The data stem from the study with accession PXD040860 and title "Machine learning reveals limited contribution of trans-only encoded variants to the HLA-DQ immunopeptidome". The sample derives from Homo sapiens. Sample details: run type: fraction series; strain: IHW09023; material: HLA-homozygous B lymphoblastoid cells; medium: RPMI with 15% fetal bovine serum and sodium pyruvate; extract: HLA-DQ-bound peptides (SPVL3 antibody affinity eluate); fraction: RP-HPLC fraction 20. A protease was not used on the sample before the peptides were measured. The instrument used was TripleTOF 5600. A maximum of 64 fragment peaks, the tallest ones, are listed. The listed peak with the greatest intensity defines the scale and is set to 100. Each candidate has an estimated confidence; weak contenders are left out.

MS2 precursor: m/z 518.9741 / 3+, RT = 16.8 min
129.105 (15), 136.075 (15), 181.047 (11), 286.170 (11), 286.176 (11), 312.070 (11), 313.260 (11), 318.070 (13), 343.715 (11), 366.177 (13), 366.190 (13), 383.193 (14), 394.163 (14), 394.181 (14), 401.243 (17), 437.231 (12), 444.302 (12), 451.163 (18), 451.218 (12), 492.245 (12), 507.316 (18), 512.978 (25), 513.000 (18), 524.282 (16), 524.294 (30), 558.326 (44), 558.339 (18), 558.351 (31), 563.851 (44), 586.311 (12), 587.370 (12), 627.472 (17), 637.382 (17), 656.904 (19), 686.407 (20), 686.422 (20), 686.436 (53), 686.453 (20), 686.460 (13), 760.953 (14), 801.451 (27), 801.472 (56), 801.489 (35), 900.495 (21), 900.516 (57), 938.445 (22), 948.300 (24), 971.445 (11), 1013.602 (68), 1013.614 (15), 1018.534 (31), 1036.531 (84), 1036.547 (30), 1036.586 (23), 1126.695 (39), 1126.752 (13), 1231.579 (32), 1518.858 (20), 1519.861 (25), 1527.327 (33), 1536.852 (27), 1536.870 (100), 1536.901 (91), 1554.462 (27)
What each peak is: 558.339 = y5 | 686.436 = y6 | 343.715 = y6++ | 801.451 = y7 | 900.516 = y8 | 1013.614 = y9 | 507.316 = y9++ | 1126.695 = y10 | 563.851 = y10++ | 656.904 = y12++ | 524.282 = b5-H2O
Rank 1: QNSVIIVDKNGRLV
Estimated confidence: secure, 99%
Calculated monoisotopic mass: 1553.8889 Da; Precursor error: +7.4 ppm; Intensity explained: 19%; Backbone bonds with an ion: 7 of 13; Residues whose order the peaks leave open: Q1-N2, S3-V4, N10-V14